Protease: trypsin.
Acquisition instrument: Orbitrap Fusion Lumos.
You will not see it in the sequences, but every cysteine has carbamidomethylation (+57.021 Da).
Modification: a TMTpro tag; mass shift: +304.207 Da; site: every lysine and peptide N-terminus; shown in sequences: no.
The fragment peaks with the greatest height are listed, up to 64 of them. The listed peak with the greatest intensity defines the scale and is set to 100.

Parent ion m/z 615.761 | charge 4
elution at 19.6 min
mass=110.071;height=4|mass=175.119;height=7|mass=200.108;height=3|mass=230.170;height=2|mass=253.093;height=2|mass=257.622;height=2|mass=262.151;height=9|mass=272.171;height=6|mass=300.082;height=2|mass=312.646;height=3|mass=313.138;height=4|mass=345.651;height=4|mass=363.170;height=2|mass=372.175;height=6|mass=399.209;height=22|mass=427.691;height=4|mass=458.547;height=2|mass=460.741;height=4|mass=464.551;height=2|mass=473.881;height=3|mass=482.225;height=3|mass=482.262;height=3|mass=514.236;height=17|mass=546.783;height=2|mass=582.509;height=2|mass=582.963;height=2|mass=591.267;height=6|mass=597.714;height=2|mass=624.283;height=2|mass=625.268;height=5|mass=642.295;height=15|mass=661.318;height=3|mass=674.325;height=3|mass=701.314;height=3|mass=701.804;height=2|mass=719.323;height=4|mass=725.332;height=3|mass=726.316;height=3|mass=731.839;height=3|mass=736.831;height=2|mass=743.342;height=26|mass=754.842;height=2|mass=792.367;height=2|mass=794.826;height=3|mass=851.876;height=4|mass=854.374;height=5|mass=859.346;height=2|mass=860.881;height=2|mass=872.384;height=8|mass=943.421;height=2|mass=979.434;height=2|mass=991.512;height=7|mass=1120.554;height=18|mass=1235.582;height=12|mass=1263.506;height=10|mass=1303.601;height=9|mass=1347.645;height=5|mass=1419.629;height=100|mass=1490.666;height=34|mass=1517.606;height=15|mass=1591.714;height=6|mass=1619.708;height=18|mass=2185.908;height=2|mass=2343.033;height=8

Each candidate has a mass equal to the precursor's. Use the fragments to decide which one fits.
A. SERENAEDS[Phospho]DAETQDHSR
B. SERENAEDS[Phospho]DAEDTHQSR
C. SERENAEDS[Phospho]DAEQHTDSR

Answer: A, SERENAEDS[Phospho]DAETQDHSR. The counts of b and y ions that match are 18 for A, 14 for B and 14 for C.

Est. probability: 0.99
Identified fragments: b10-H3PO4 1419.629 | b11-H3PO4 1490.666 | y6 743.342 | y3 399.209 | b12-H3PO4 1619.708 | b7 1120.554 | y4 514.236 | b10 1517.606 | y5 642.295 | b8 1235.582 | y2 262.151 | y7 872.384 | y1 175.119 | b6 991.512 | y6^2 372.175 | parent-H3PO4^4 591.267 | y7-H2O 854.374 | y5-NH3 625.268 | imm(H) 110.071 | y5-NH3^2 313.138 | y7-H2O^2 427.691 | b5^2 460.741 | y6-H2O 725.332 | b11^2 794.826 | y6-NH3 726.316 | y3^2 200.108 | y5-H2O^2 312.646 | y6-H2O^2 363.170 | y4^2 257.622 | y8 943.421 | int DH 253.093 | y5-H2O 624.283 | b13-H3PO4^2 860.881 | b12^2 859.346